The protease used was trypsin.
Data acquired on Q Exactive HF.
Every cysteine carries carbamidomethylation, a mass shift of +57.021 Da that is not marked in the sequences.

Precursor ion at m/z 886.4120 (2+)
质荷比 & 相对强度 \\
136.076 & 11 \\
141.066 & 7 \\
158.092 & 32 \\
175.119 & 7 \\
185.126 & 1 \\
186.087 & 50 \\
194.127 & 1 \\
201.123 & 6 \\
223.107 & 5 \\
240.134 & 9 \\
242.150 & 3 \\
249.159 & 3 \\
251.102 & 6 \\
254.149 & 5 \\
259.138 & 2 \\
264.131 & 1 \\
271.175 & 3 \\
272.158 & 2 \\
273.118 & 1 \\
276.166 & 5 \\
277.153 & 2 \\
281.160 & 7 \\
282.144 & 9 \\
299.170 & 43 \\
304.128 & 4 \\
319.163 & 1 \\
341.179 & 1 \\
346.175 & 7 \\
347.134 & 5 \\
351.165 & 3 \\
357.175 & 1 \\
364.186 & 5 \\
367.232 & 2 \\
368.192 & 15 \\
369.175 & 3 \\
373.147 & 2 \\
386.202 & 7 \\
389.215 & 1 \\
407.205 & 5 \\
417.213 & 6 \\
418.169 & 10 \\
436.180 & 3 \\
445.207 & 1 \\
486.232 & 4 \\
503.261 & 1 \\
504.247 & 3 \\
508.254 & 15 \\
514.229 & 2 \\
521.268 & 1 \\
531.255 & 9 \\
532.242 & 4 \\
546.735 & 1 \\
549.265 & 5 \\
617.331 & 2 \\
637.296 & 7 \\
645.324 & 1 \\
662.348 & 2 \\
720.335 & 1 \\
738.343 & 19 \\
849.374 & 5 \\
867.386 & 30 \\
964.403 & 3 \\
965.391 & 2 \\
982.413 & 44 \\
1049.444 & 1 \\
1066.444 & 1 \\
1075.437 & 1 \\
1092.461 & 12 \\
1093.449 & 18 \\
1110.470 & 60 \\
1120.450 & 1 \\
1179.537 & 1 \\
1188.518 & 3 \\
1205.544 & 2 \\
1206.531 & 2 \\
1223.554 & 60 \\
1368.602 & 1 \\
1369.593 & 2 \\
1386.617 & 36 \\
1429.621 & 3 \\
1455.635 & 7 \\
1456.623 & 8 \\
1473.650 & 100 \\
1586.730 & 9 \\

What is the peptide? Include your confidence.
{"NAISYLQDETETMTR": 0.99}

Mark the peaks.
Imm-Y 136.076 | a2 158.092 | y1 175.119 | internal AI 185.126 | b2 186.087 | internal IS 201.123 | internal SY-28 223.107 | internal LQ 242.150 | internal YL-28 249.159 | internal SY 251.102 | internal AIS-18 254.149 | y2-17 259.138 | a3 271.175 | internal AIS 272.158 | y2 276.166 | internal YL 277.153 | b3-18 281.160 | b3-17 282.144 | b3 299.170 | internal ISY-18 346.175 | internal LQD 357.175 | internal ISY 364.186 | b4-18 368.192 | b4-17 369.175 | b4 386.202 | y3 407.205 | y4 508.254 | a5 521.268 | b5-18 531.255 | b5-17 532.242 | y9-18^2 546.735 | b5 549.265 | y5 637.296 | b6-17 645.324 | b6 662.348 | y6-18 720.335 | y6 738.343 | y7-18 849.374 | y7 867.386 | y8-18 964.403 | y8-17 965.391 | y8 982.413 | y9-18 1092.461 | y9-17 1093.449 | y9 1110.470 | y10-18 1205.544 | y10-17 1206.531 | y10 1223.554 | y11-18 1368.602 | y11-17 1369.593 | y11 1386.617 | y12-18 1455.635 | y12-17 1456.623 | y12 1473.650 | y13 1586.730

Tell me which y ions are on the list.
y1, y2, y3, y4, y5, y6, y7, y8, y9, y10, y11, y12 and y13.

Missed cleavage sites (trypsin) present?
The peptide contains none.